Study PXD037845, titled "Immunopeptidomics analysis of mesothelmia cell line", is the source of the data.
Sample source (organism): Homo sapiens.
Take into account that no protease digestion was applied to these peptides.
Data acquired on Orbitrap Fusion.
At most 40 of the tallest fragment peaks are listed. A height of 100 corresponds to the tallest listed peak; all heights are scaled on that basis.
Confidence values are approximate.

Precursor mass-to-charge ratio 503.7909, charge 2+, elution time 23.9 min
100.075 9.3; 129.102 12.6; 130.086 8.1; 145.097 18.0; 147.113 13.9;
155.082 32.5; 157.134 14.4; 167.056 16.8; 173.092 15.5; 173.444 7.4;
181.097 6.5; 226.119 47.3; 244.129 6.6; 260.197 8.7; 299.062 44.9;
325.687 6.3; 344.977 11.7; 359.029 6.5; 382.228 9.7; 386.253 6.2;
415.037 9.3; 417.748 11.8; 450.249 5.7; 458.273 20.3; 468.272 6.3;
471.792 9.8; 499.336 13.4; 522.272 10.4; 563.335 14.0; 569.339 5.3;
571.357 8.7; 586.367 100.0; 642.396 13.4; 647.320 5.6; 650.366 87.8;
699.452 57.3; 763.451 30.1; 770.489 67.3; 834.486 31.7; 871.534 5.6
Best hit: ATAISLM(ox)RK [near certain]
Precursor error: +3.1 ppm
Intensity explained: 76%
Bond coverage: 7 of 8
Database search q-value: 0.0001
From protein: Transcription elongation factor SPT5 (SUPT5H, O00267)
Protein positions: 191-199
Taxon: Homo sapiens
Residues whose order the peaks leave open: M7-R8
Annotated peaks: 586.367 y5-CH4SO, 650.366 y5, 770.489 y7-CH4SO, 699.452 y6-CH4SO, 226.119 b3-H2O, 155.082 b2-H2O, 834.486 y7, 763.451 y6, 145.097 a2, 173.092 b2, 563.335 y4, 147.113 y1, 499.336 y4-CH4SO, 129.102 y1-H2O, 417.748 y7²⁺, 471.792 prec-CH4SO²⁺, 382.228 y6²⁺, 130.086 y1-NH3, 244.129 b3, 468.272 y8²⁺, 325.687 y5²⁺, 386.253 y3-CH4SO, 450.249 y3, 871.534 y8-CH4SO